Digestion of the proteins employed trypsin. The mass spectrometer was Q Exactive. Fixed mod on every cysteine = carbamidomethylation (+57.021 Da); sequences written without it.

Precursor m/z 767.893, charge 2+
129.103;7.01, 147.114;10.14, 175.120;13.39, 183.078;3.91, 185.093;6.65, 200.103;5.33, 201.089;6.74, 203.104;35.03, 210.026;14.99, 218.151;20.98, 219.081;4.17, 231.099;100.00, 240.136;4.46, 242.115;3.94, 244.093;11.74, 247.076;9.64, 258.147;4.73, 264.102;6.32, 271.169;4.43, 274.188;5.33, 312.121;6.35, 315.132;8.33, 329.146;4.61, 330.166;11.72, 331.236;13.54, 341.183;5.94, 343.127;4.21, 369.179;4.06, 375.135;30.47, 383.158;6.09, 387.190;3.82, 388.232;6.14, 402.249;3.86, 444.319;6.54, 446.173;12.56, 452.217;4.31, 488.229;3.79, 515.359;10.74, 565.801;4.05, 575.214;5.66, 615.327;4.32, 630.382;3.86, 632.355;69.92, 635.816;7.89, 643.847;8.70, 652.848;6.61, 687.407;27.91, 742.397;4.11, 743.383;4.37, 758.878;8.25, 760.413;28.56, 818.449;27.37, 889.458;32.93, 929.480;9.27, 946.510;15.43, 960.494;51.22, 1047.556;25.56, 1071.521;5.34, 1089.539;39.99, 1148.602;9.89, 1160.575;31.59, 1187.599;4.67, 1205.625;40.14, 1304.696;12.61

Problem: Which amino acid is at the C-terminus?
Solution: Lysine (K)

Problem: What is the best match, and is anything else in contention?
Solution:
1. TEVGTTQMGDAIIAK: 0.99

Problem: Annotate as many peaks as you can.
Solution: 147.114 y1, 218.151 y2, 331.236 y3, 444.319 y4, 515.359 y5, 630.382 y6, 687.407 y7, 818.449 y8, 946.510 y9, 1047.556 y10, 1148.602 y11, 1205.625 y12, 1304.696 y13, 652.848 y13(2+), 231.099 b2, 330.166 b3, 387.190 b4, 129.103 y1-H2O, 929.480 y9-NH3, 565.801 y11-H2O(2+), 643.847 y13-H2O(2+), 369.179 b4-H2O, 203.104 a2, 240.136 int VGT-H2O, 244.093 int GDA, 258.147 int VGT
Apparently also in the isolation window: MDQAEAEQPFNVR, 2+, precursor 767.85. Ions: 175.120 y1, 247.076 b2, 274.188 y2, 375.135 b3, 388.232 y3, 446.173 b4, 575.214 b5, 632.355 y5, 760.413 y6, 889.458 y7, 960.494 y8, 1089.539 y9, 1160.575 y10